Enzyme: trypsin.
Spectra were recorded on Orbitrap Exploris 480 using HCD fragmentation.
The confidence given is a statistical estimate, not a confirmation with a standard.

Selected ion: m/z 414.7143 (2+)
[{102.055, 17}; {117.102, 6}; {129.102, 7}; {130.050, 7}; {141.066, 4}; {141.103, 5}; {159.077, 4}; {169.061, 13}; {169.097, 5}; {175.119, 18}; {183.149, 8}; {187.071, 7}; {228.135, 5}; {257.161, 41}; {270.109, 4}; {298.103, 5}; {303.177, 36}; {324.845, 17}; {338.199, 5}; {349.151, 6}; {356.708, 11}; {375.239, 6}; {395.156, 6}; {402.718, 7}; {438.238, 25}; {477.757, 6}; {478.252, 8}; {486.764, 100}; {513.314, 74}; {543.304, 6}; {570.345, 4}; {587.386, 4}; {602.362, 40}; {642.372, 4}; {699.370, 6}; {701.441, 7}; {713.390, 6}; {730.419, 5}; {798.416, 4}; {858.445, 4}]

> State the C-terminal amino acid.
Arginine, written R.

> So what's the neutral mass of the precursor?
Mass (neutral) 827.414 Da, computed as (m/z − 1.00728) × 2.

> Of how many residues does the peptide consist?
It contains 8 residues.

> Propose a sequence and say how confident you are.
EGEPLGAR - 99%

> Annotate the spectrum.
102.055 = a1, 159.077 = a2, 169.061 = b2-H2O, 175.119 = y1, 187.071 = b2, 257.161 = y5(2+), 298.103 = b3-H2O, 303.177 = y3, 395.156 = b4-H2O, 513.314 = y5

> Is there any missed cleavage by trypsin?
No missed cleavages.